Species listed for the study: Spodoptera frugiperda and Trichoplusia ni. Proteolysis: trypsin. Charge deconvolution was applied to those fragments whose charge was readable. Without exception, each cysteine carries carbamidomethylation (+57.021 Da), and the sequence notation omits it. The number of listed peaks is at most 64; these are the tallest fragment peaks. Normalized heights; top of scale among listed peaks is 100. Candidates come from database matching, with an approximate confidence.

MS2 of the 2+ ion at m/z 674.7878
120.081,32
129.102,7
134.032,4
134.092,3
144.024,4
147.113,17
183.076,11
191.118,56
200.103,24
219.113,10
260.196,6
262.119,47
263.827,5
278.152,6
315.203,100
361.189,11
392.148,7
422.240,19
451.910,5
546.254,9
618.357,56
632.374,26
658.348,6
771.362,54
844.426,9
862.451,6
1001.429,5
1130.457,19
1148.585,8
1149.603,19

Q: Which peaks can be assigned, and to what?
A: 191.118 a2 | 771.362 y6 | 120.081 immonium F | 1130.457 y9 | 147.113 y1 | 219.113 b2 | 546.254 y4 | 392.148 internal FED | 129.102 y1-H2O | 278.152 y2 | 1001.429 y8

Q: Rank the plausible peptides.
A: AFEDDPQHMMK 99%

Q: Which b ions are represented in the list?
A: b2.

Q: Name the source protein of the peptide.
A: Dipeptidyl peptidase 3 (LOC113495042, A0A7E5VMK3, Trichoplusia ni), residues 179 to 189.

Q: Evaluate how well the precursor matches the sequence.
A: By calculation the m/z is 674.7867, which means an error of +1.7 ppm.